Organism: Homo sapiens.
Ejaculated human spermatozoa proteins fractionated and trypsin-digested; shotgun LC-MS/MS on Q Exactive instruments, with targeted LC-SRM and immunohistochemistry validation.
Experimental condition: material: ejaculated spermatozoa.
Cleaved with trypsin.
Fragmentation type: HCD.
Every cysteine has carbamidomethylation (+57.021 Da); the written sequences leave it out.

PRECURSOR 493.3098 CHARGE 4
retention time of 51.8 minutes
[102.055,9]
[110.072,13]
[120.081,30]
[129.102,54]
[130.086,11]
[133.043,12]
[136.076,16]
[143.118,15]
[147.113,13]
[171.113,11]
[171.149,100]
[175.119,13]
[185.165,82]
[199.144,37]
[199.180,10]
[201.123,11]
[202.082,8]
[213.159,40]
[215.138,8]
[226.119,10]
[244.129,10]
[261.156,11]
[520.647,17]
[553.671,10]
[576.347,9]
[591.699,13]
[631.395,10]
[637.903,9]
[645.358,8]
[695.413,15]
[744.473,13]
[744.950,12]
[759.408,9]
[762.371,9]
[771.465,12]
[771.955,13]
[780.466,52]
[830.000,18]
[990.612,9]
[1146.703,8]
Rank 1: VVLVAVDKGVFVLNKKNK [99%]
Formula: C92H160N24O23
Monoisotopic mass: 1969.2088 Da
Precursor error: +0.6 ppm
Matched intensity: 79%
Cleavages seen: 12 of 17
From protein: Complement C3 (C3, P01024)
Order taken from the database: G9-V10, F11-V12, N14-K16
Peak identities:
120.08 Imm-F
129.10 y1-H2O
130.09 y1-NH3
143.12 internal-VA-CO
147.11 y1
171.11 internal-VA
171.15 a2
185.17 internal-VL-CO
199.14 b2
213.16 internal-VL
244.13 y2-NH3
261.16 y2
520.65 y14^3+
553.67 y15^3+
631.40 y5
637.90 y11^2+
695.41 y12^2+
744.47 y6
744.95 y13^2+
771.47 y14-H2O^2+
771.96 y14-NH3^2+
780.47 y14^2+
830.00 y15^2+
990.61 y8
1146.70 y10